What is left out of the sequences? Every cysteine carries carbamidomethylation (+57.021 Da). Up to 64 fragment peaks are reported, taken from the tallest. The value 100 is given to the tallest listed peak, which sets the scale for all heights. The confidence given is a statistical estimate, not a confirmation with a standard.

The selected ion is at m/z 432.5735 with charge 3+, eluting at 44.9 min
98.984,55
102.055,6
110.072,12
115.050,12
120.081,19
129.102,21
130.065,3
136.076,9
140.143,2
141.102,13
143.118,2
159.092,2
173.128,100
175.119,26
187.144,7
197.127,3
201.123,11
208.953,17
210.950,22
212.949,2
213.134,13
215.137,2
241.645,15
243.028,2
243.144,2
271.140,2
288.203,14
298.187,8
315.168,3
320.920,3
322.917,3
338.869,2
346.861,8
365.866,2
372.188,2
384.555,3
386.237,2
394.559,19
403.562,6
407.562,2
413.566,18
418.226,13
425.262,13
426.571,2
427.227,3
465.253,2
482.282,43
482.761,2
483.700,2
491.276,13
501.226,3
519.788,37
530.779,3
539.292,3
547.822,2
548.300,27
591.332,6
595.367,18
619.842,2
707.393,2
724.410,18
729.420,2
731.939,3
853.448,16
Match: SLK(+114.04)EELGHLR [99%]
Mods: a diglycine remnant of ubiquitin on K3 | Calculated monoisotopic mass: 1294.6993 Da | Precursor mass error: -0.5 ppm | Protein: Centrosomal protein CCDC61 (Ccdc61, Q3UJV1) | Location: 154-163 | Organism: Mus musculus | Neutral mass: 1294.699 Da | Order not shown by the fragments: none
Fragment assignments:
102.06 imm E
110.07 imm H
173.13 a2
175.12 y1
201.12 b2
213.13 y3++
241.65 y4++
288.20 y2
298.19 y5++
365.87 y8+++
372.19 internal K(+114.04)E
403.56 y9+++
418.23 y7-H2O++
425.26 y3
426.57 parent-H2O+++
427.23 y7++
465.25 y4-NH3
482.28 y4
501.23 internal K(+114.04)EE
539.29 y8-H2O++
548.30 y8++
595.37 y5
724.41 y6
853.45 y7

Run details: Sampled organism(s): Mus musculus. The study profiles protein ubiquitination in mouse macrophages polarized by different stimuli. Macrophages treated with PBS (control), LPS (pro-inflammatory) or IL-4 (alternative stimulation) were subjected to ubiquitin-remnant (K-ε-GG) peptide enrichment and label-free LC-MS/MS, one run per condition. Recorded for this sample: material: macrophages; treatment: interleukin-4; extract: K-ε-GG ubiquitin remnant peptide enrichment. The protease used was trypsin. Mass spectrometer: Q Exactive. Fragmentation method: HCD.